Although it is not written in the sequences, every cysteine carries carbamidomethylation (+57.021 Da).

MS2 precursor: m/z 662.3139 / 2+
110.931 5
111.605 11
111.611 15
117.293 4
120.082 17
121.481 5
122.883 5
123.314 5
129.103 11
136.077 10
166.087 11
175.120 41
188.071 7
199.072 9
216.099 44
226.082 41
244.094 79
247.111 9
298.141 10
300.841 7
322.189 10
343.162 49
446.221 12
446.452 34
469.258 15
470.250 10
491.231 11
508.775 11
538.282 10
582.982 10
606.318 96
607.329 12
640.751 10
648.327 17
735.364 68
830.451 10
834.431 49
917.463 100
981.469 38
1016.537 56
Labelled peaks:
ion	m/z
y1+ +R	175.120
y2+ +F	322.189
y3+ +F	469.258
y4+ +H	606.318
y5+ +E	735.364
y6+ +V	834.431
y7+ +M[+15.9949]	981.469
b2+ +NE	244.094
b3+ +V	343.162
y7-CH4SO+	917.463
y8-CH4SO+	1016.537
b2-H2O+	226.082
a2+	216.099
internal VM[+15.9949]	247.111
immonium F	120.082
Sequence: NEVM[+15.9949]VEHFFR, confident
Formula: C59H86N16O17S
Theoretical neutral mass: 1322.6078 Da
Precursor mass error: +4.1 ppm
Cleavages seen: 8 of 9
Neutral mass: 1322.613 Da

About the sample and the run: Organism of origin: Homo sapiens. The fragmentation method was HCD.